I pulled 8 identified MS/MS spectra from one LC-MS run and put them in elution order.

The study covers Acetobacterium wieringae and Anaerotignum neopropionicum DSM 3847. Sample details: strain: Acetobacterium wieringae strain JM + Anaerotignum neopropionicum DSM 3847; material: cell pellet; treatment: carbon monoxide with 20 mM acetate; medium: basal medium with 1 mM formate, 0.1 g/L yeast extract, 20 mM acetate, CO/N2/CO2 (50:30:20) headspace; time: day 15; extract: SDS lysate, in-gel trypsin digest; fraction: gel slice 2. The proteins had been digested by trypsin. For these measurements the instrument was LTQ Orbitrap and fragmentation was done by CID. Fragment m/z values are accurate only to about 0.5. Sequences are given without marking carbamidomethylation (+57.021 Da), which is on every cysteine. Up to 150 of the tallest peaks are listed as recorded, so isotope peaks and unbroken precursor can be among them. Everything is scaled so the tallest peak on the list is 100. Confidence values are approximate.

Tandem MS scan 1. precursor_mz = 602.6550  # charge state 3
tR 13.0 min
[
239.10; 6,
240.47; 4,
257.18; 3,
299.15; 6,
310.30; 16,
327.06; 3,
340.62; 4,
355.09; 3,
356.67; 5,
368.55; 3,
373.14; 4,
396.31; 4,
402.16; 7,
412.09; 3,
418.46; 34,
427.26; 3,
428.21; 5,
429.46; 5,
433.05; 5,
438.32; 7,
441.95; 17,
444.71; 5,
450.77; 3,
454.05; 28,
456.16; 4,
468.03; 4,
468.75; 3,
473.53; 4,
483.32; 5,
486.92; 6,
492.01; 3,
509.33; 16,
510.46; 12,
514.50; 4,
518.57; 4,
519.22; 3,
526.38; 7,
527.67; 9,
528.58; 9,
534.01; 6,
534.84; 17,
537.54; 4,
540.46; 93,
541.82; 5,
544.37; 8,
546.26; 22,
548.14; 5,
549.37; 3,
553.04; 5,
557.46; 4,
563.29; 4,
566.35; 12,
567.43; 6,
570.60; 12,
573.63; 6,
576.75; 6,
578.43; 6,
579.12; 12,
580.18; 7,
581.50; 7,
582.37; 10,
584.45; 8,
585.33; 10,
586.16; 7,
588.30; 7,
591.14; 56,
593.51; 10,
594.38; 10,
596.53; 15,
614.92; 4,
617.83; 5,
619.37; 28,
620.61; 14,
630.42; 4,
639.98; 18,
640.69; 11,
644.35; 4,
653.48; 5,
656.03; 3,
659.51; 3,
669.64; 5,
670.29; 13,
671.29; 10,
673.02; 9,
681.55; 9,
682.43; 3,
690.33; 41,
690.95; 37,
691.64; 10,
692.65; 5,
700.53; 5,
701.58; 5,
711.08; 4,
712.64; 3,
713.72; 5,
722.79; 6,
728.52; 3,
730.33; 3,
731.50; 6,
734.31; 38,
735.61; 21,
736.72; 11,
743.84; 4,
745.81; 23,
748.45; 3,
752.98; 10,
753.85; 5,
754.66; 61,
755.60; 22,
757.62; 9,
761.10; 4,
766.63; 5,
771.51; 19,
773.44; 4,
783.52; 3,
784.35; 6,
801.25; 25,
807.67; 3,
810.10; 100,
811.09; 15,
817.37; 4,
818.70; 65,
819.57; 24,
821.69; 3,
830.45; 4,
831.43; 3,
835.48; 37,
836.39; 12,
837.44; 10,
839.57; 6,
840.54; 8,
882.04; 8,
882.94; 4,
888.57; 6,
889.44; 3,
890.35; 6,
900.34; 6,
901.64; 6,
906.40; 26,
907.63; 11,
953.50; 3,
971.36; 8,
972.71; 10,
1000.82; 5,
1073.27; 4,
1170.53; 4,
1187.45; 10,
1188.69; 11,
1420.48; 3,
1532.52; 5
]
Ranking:
- AVQKTAATEATDACIKK, 0.99
Assignments: 619.37 [y5], 310.30 [y5++], 734.31 [y6], 835.48 [y7], 418.46 [y7++], 906.40 [y8], 454.05 [y8++], 639.98 [y12++], 690.33 [y13++], 754.66 [y14++], 818.70 [y15++], 546.26 [y15+++], 579.12 [y16+++], 299.15 [b3], 427.26 [b4], 670.29 [b7], 771.51 [b8], 900.34 [b9], 1187.45 [b12], 509.33 [y9-H2O++], 681.55 [y13-H2O++], 582.37 [b6-NH3], 441.95 [b9-H2O++], 585.33 [b12-H2O++], 757.62 [b15-H2O++], 836.39 [y7 M+1]

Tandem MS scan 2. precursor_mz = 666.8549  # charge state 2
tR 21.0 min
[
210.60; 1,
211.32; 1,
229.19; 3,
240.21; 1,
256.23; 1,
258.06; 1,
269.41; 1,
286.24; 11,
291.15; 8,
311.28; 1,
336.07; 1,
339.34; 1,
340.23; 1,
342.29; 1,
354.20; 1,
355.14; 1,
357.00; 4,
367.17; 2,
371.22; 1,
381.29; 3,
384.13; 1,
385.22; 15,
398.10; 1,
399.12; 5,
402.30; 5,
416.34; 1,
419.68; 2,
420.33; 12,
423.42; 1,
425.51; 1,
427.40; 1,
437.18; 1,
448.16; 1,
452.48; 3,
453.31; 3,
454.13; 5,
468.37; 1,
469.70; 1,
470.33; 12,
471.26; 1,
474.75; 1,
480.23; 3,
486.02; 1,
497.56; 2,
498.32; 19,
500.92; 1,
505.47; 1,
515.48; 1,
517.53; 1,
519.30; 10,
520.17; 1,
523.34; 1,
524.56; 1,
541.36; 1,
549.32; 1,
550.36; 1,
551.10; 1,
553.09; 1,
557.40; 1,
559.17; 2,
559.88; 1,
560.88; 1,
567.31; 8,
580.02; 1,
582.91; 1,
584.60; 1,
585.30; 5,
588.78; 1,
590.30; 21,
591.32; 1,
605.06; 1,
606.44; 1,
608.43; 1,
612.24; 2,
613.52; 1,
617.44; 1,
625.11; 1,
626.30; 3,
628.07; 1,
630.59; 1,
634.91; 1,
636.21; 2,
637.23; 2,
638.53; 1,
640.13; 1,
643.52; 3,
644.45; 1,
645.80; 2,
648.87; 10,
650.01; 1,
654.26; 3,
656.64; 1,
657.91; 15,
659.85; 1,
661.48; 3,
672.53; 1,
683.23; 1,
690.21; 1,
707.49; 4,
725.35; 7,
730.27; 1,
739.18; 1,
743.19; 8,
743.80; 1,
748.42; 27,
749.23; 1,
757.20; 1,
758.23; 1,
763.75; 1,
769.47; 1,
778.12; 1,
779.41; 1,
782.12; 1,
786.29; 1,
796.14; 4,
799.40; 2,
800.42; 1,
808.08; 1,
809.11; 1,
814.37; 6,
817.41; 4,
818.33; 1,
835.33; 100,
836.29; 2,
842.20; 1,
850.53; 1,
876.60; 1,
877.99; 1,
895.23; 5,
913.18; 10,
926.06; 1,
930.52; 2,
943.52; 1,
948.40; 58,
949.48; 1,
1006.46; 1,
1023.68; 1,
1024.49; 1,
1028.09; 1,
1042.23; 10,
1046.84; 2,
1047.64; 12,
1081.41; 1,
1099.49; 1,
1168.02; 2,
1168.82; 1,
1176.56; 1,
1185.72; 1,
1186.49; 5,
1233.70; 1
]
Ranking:
- VGEVISSAAVEGSK, 0.99
Assignments: 291.15 [y3], 420.33 [y4], 519.30 [y5], 590.30 [y6], 661.48 [y7], 748.42 [y8], 835.33 [y9], 948.40 [y10], 1047.64 [y11], 286.24 [b3], 385.22 [b4], 498.32 [b5], 585.30 [b6], 743.19 [b8], 814.37 [b9], 1042.23 [b11], 1186.49 [b13], 402.30 [y4-H2O], 643.52 [y7-H2O], 817.41 [y9-H2O], 930.52 [y10-H2O], 480.23 [b5-H2O], 567.31 [b6-H2O], 654.26 [b7-H2O], 725.35 [b8-H2O], 470.33 [a5], 657.91 [precursor-H2O++], 520.17 [y5 M+1], 591.32 [y6 M+1], 644.45 [y7-H2O M+1], 749.23 [y8 M+1], 818.33 [y9-H2O M+1], 836.29 [y9 M+1], 949.48 [y10 M+1]

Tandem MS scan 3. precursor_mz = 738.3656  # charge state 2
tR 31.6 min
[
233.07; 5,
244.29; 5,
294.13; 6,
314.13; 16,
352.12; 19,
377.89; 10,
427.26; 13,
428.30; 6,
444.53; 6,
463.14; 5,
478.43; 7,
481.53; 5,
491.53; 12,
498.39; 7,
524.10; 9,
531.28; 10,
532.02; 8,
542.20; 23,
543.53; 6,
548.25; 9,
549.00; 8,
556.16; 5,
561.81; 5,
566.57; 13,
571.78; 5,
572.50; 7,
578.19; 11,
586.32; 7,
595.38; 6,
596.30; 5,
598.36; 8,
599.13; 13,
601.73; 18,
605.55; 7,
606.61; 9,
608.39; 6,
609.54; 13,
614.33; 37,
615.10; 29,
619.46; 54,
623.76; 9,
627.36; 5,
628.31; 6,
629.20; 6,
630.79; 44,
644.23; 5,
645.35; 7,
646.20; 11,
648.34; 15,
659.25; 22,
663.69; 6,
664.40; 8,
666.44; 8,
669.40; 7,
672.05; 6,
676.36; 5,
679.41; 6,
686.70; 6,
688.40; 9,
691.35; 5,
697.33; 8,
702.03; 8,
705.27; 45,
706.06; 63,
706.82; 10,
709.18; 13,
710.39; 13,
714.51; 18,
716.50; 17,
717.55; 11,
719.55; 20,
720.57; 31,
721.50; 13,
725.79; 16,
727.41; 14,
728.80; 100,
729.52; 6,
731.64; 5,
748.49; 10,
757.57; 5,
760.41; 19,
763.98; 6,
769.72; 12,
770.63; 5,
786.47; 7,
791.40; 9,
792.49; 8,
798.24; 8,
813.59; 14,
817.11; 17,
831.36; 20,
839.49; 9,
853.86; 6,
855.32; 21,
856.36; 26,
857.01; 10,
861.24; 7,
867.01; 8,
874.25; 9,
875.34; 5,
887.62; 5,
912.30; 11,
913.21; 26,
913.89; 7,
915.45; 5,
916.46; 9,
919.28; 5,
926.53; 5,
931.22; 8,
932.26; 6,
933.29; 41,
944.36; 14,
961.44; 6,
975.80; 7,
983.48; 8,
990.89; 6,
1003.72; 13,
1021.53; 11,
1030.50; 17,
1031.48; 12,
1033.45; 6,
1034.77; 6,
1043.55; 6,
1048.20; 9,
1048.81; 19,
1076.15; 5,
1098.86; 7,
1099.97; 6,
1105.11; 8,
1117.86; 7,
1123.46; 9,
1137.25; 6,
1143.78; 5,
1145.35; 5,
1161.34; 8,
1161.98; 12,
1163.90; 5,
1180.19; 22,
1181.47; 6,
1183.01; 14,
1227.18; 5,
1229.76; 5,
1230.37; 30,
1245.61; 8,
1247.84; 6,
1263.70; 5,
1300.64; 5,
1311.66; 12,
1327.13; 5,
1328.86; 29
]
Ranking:
- DADMVLATGGPAMVK, 0.90
Assignments: 659.25 [y7], 760.41 [y8], 831.36 [y9], 944.36 [y10], 1043.55 [y11], 532.02 [b5], 817.11 [b8], 874.25 [b9], 931.22 [b10], 1230.37 [b13], 926.53 [y10-H2O], 627.36 [b6-H2O], 856.36 [b9-H2O], 875.34 [b9 M+1], 932.26 [b10 M+1]

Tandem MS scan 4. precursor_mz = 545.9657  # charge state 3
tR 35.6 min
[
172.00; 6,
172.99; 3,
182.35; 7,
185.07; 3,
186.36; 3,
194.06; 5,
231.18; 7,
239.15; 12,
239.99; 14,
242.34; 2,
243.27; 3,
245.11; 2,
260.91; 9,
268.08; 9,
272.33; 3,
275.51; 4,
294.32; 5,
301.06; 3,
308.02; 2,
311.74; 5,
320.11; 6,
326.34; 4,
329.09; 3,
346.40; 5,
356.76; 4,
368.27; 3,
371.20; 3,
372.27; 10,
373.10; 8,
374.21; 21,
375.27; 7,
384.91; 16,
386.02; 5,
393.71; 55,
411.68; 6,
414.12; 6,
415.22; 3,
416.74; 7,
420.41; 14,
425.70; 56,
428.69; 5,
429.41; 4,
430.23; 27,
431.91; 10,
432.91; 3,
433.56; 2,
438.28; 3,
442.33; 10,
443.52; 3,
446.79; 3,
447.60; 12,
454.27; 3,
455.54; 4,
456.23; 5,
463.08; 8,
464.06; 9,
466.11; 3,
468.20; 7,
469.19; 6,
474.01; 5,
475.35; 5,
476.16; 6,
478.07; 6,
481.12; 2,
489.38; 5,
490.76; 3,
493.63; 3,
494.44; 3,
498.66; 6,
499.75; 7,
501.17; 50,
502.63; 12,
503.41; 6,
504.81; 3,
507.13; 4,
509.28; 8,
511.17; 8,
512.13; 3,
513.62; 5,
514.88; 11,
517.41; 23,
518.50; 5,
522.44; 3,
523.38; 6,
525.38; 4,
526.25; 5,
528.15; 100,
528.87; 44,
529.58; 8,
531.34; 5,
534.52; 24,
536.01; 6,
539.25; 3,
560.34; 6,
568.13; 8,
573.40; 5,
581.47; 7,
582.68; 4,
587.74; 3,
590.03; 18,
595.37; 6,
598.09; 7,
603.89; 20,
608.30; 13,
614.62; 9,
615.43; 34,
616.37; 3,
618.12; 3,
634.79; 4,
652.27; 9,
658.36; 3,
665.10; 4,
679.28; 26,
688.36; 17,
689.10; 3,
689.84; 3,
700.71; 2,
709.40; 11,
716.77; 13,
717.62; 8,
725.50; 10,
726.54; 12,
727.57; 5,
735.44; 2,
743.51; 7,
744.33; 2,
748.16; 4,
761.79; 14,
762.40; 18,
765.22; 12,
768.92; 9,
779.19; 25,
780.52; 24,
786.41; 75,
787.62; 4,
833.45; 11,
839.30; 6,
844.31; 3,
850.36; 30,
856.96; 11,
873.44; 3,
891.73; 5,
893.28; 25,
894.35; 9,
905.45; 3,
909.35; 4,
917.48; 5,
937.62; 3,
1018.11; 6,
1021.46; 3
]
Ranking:
- FIYALGNAPATIDAAK, 0.90
Assignments: 517.41 [y5], 786.41 [y8], 393.71 [y8++], 514.88 [y11++], 688.36 [y14++], 608.30 [b5], 779.19 [b7], 850.36 [b8], 425.70 [b8++], 762.40 [b7-NH3], 518.50 [y5 M+1]

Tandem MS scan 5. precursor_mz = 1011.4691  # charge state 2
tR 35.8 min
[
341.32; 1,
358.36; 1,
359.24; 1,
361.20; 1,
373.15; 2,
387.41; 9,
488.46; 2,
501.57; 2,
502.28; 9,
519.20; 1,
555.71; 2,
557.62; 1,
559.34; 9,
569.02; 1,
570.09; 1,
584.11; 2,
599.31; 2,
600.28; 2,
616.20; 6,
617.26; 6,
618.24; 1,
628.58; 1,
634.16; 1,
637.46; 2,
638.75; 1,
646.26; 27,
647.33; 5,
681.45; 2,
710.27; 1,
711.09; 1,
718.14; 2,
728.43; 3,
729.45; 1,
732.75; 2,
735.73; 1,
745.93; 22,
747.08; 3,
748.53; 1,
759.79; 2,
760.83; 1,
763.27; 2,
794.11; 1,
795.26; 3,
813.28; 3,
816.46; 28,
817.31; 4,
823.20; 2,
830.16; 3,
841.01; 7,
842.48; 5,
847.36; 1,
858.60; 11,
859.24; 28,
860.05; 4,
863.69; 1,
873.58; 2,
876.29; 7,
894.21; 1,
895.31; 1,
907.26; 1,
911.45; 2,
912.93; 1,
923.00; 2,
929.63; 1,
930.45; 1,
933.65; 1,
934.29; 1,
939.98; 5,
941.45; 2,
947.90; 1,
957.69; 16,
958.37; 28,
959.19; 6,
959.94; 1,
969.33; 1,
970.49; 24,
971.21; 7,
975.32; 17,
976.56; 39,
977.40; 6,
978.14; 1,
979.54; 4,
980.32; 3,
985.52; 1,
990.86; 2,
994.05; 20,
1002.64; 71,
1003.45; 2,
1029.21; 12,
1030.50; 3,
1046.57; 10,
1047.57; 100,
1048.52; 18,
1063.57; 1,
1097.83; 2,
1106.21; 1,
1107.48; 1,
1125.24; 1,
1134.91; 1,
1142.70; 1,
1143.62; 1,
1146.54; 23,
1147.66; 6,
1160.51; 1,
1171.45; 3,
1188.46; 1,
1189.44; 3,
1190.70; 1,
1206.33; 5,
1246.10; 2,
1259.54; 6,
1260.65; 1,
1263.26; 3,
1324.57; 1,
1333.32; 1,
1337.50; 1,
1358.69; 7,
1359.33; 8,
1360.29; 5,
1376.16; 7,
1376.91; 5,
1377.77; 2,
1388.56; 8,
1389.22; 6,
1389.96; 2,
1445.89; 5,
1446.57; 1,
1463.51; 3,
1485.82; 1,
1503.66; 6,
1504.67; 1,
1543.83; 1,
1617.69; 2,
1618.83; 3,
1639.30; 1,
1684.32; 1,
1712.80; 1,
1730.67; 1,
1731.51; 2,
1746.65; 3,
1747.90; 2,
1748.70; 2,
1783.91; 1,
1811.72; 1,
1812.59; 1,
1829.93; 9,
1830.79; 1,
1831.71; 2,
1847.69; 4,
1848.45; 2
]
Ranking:
- QM(ox)NEDELVACGISGDLVR, 0.99
Assignments: 387.41 [y3], 502.28 [y4], 559.34 [y5], 646.26 [y6], 816.46 [y8], 976.56 [y9], 1047.57 [y10], 1146.54 [y11], 1259.54 [y12], 1388.56 [y13], 876.29 [b7], 975.32 [b8], 1046.57 [b9], 1206.33 [b10], 1463.51 [b13], 1847.69 [b17], 1030.50 [y10-NH3], 616.20 [b5-H2O], 859.24 [b7-NH3], 958.37 [b8-NH3], 1189.44 [b10-NH3], 1358.69 [b12-H2O], 1617.69 [b15-H2O], 1618.83 [b15-NH3], 1829.93 [b17-H2O], 1002.64 [precursor-H2O++], 647.33 [y6 M+1], 817.31 [y8 M+1], 860.05 [b7-NH3 M+1], 959.19 [b8-NH3 M+1], 977.40 [y9 M+1], 1048.52 [y10 M+1], 1147.66 [y11 M+1], 1260.65 [y12 M+1]

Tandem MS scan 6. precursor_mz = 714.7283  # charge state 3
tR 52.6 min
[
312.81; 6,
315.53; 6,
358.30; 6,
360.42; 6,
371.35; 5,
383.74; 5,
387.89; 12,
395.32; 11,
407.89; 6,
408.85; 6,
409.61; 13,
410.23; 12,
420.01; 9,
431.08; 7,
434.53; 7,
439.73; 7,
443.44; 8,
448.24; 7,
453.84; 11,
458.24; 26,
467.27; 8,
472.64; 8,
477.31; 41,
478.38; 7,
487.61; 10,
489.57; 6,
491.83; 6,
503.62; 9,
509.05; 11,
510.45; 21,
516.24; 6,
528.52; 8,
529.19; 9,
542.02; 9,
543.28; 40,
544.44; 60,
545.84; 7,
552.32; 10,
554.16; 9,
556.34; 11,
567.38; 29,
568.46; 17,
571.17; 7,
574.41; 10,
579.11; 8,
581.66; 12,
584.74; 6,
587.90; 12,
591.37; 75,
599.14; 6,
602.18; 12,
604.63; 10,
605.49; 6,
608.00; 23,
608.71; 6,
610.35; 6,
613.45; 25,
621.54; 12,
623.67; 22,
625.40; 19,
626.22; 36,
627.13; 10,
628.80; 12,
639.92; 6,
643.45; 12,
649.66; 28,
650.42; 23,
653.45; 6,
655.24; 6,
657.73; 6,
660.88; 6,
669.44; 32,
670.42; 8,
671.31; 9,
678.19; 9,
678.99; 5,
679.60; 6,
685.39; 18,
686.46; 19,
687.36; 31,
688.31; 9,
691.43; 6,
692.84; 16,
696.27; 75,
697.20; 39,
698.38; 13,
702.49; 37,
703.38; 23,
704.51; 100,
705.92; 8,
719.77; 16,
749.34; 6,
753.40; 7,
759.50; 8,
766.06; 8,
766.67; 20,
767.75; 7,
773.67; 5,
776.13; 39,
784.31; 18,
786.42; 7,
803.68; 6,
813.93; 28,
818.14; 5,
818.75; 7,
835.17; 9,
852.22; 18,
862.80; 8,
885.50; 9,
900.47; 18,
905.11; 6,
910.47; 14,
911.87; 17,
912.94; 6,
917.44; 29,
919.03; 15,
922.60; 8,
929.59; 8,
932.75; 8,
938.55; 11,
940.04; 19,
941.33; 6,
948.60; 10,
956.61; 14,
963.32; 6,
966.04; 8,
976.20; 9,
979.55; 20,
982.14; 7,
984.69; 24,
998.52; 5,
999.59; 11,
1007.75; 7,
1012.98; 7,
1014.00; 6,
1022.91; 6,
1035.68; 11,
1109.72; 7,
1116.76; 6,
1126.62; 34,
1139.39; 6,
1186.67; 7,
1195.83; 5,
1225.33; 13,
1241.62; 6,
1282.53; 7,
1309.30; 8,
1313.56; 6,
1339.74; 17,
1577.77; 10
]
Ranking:
- VLGGLNAPISGFVNVLNGNMR, 0.90
Assignments: 477.31 [y4], 591.37 [y5], 704.51 [y6], 917.44 [y8], 509.05 [y9++], 759.50 [y14++], 852.22 [y16++], 625.40 [b7], 922.60 [b10], 979.55 [b11], 1126.62 [b12], 613.45 [b13++], 1339.74 [b14], 919.03 [b19++], 984.69 [b20++], 686.46 [y6-H2O], 687.36 [y6-NH3], 999.59 [y9-NH3], 604.63 [b13-H2O++], 478.38 [y4 M+1], 688.31 [y6-NH3 M+1]

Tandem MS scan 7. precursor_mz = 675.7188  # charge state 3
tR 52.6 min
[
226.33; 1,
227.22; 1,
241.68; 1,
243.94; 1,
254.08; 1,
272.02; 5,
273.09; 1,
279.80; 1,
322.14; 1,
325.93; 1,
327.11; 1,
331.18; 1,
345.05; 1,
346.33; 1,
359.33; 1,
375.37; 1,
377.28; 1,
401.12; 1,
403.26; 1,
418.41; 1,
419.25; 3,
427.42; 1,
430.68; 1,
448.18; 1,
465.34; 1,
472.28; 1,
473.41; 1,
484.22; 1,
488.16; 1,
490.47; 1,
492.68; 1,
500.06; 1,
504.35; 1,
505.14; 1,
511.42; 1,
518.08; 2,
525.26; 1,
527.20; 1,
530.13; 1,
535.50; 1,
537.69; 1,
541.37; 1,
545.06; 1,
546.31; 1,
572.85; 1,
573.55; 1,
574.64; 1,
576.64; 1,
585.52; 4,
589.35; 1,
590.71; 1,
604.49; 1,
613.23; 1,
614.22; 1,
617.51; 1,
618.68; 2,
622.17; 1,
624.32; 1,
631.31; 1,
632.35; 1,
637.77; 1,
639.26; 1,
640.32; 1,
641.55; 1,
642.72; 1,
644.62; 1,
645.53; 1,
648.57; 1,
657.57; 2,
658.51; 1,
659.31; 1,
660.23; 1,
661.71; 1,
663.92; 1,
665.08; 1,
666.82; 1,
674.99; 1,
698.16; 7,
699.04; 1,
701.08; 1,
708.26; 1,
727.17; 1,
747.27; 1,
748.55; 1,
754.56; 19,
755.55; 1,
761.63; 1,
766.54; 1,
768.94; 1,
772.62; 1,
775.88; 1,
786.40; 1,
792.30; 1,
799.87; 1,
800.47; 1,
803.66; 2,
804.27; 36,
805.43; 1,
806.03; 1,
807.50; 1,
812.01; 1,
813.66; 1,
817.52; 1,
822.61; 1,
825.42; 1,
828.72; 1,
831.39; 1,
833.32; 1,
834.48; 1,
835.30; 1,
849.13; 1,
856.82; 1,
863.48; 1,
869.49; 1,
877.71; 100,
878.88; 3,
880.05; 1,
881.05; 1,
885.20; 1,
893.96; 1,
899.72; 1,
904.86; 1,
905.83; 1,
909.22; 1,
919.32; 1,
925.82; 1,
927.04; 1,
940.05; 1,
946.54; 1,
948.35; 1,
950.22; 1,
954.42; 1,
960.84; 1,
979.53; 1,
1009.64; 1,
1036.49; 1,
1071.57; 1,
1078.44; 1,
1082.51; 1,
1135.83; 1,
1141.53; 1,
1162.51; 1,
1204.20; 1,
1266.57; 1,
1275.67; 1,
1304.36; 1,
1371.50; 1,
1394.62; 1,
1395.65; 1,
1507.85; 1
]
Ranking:
- DGVFVLPELEVLNPDKLK, 0.90
Assignments: 698.16 [y12++], 754.56 [y13++], 804.27 [y14++], 877.71 [y15++], 272.02 [b3], 419.25 [b4]

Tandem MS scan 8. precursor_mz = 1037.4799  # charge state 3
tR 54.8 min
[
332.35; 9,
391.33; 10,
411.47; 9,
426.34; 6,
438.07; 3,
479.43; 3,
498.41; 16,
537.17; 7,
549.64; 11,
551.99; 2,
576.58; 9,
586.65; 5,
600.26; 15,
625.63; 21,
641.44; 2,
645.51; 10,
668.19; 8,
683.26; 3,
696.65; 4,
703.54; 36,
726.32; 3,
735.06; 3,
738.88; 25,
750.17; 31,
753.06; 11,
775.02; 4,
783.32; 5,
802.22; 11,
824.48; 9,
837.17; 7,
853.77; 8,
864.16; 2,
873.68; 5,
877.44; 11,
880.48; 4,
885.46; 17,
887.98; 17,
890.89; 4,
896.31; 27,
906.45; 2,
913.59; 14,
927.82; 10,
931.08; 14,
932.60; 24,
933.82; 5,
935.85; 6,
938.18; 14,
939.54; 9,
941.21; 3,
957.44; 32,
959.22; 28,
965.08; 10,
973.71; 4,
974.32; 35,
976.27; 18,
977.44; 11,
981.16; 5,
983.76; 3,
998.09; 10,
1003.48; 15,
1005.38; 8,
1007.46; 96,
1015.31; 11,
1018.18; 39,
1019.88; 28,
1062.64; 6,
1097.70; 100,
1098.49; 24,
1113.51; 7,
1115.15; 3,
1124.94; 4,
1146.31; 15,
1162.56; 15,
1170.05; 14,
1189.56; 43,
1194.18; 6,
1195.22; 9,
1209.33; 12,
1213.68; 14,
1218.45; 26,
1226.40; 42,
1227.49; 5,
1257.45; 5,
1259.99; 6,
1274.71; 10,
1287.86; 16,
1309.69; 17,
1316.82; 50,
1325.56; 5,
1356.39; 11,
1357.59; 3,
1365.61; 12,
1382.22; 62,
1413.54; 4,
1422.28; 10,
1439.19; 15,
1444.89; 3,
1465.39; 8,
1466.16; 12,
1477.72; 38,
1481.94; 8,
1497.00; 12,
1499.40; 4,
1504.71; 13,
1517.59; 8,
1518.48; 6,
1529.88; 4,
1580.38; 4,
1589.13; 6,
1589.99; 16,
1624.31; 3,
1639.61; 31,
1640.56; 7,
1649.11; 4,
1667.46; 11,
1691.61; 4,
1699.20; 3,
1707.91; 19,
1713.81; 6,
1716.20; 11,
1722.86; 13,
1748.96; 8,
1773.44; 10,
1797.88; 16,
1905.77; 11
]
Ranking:
- ANIDDQVELVEMDTDINDEAFALAMAEK, 0.90
Assignments: 880.48 [y8], 1309.69 [y12], 877.44 [y16++], 1007.46 [y18++], 1113.51 [y20++], 885.46 [b8], 1097.70 [b10], 1226.40 [b11], 1189.56 [b21++], 1316.82 [b24++], 1062.64 [y10-H2O], 1227.49 [b11 M+1]